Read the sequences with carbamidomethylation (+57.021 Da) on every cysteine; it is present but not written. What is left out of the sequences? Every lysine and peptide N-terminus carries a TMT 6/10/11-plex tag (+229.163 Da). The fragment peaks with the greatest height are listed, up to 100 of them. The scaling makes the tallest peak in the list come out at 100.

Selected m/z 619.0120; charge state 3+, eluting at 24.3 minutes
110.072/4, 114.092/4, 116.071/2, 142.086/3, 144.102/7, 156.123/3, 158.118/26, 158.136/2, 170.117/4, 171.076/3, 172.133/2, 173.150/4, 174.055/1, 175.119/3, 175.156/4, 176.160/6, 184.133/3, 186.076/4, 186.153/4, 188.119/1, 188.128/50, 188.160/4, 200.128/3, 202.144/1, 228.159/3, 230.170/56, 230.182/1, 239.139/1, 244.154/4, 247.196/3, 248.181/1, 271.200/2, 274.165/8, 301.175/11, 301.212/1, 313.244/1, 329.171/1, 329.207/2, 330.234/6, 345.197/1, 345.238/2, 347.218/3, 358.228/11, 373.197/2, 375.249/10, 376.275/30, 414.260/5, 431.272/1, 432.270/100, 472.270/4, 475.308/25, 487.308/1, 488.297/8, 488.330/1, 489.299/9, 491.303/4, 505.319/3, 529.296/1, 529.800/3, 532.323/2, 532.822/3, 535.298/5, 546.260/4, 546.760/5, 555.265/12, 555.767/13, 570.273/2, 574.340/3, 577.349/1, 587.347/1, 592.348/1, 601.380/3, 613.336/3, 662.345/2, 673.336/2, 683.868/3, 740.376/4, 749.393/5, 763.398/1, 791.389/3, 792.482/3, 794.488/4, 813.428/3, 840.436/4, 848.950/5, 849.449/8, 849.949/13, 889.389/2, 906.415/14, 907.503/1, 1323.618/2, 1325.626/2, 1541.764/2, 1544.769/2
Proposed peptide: QNW[Trp->Kynurenin]EDTKDK
Estimated probability: 0.85
PTMs: oxidation to kynurenine on W3
Monoisotopic mass: 1854.0092 Da
Precursor error: +2.7 ppm
Bond coverage: 7 of 8
Measured neutral mass: 1854.014 Da
Residues whose order the peaks leave open: T6-K7
Interpreted peaks:
m/z 376.275: y1
m/z 491.303: y2
m/z 475.308: y4^2
m/z 532.822: y5^2
m/z 749.393: y8^2
m/z 358.228: b1
m/z 472.270: b2
m/z 662.345: b3
m/z 791.389: b4
m/z 906.415: b5
m/z 740.376: b8^2
m/z 683.868: y7-NH3^2
m/z 889.389: b5-NH3
m/z 330.234: a1
m/z 763.398: a4
m/z 613.336: precursor-NH3^3
m/z 230.170: intact tag

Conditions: Sample origin: Mus musculus. Experimental condition: strain: C57BL/6 background; material: tibialis anterior muscle; health: mixed: healthy and Duchenne muscular dystrophy models; multiplexed genotypes: wild type, mdx, mdx52 (3 mice each); fraction: IEF fraction 53. Enzyme used for proteolysis: trypsin. Instrument: Q Exactive; fragmentation: HCD.